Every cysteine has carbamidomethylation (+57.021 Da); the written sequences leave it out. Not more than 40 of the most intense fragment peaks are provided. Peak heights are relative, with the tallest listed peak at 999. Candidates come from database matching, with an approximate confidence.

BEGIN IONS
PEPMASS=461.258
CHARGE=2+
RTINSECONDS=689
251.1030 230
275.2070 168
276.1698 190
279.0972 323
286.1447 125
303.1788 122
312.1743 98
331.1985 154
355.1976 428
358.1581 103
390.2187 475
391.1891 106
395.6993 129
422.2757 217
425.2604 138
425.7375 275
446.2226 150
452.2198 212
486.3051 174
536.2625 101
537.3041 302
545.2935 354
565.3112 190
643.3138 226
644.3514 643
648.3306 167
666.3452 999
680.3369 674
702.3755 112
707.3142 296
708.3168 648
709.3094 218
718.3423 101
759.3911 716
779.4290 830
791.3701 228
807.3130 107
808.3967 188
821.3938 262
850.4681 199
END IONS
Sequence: AAIEDFKK [probable]
Elemental formula: C42H68N10O13; Calculated monoisotopic mass: 920.4967 Da; Explained intensity: 33%; Cleavages seen: 6 of 7; Order not shown by the fragments: none
Matched peaks: y5 at 666.35, y6 at 779.43, y6²⁺ at 390.22, y4 at 537.30, y7²⁺ at 425.74, y3 at 422.28, y7 at 850.47, y2 at 275.21, y5-H2O at 648.33, IED internal at 358.16

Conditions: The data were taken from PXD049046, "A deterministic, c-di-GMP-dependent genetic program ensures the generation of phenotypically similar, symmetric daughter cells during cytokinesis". The sample was sourced from Myxococcus xanthus. Enzyme: trypsin. The instrument was Orbitrap Exploris 480, and the fragmentation method was HCD.